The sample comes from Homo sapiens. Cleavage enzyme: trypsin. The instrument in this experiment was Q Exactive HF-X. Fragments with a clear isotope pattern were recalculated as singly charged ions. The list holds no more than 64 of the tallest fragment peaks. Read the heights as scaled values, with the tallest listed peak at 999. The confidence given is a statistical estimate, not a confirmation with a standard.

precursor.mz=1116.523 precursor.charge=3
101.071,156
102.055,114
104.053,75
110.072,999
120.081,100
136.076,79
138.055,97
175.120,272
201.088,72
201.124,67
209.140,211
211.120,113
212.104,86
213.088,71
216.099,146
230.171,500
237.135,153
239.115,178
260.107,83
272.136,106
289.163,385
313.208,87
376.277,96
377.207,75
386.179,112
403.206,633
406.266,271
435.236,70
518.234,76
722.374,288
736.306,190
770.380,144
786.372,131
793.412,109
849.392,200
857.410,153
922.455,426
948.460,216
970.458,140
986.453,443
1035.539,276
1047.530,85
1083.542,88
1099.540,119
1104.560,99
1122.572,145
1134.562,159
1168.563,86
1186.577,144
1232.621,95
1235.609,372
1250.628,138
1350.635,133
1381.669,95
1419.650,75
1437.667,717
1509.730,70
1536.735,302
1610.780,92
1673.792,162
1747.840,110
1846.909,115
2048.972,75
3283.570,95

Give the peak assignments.
175.120 -> y1 +R; 289.163 -> y2 +N; 403.206 -> y3 +N; 518.234 -> y4 +D; 736.306 -> y6 +SM; 849.392 -> y7 +L; 948.460 -> y8 +V; 1047.530 -> y9 +V; 1134.562 -> y10 +S; 1235.609 -> y11 +T; 1350.635 -> y12 +D; 1437.667 -> y13 +S; 1536.735 -> y14 +V; 1673.792 -> y15 +H; 377.207 -> b1 +(tmt)-M(ox); 786.372 -> b4 +FFD; 857.410 -> b5 +A; 986.453 -> b6 +E; 1099.540 -> b7 +L; 1186.577 -> b8 +S; 272.136 -> y2-NH3; 386.179 -> y3-NH3; 1419.650 -> y13-H2O; 722.374 -> b4-CH4SO; 793.412 -> b5-CH4SO; 922.455 -> b6-CH4SO; 1035.539 -> b7-CH4SO; 1122.572 -> b8-CH4SO; 1168.563 -> b8-H2O; 1250.628 -> b9-CH4SO; 1381.669 -> b10-CH4SO; 1509.730 -> b11-CH4SO; 1610.780 -> b12-CH4SO; 1747.840 -> b13-CH4SO; 1846.909 -> b14-CH4SO; 2048.972 -> b16-CH4SO; 201.088 -> internal AE; 201.124 -> internal LS; 209.140 -> internal HV-CO; 211.120 -> internal TH-CO; 216.099 -> internal SQ; 237.135 -> internal HV; 239.115 -> internal TH; 260.107 -> internal QM; 101.071 -> Imm-Q; 102.055 -> Imm-E; 104.053 -> Imm-M; 110.072 -> Imm-H; 120.081 -> Imm-F; 230.171 -> whole tag

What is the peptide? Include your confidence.
(tmt)-M(ox)FFDAELSQMQTHVSDTSVVLSMDNNR [0.99]

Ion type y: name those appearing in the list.
y1, y2, y3, y4, y6, y7, y8, y9, y10, y11, y12, y13, y14 and y15.

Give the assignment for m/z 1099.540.
Ion b7 is the peak at m/z 1099.540: the first 7 residues (MFFDAEL), charge 1+.

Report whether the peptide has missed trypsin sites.
The peptide contains none.

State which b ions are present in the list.
b1, b4, b5, b6, b7 and b8.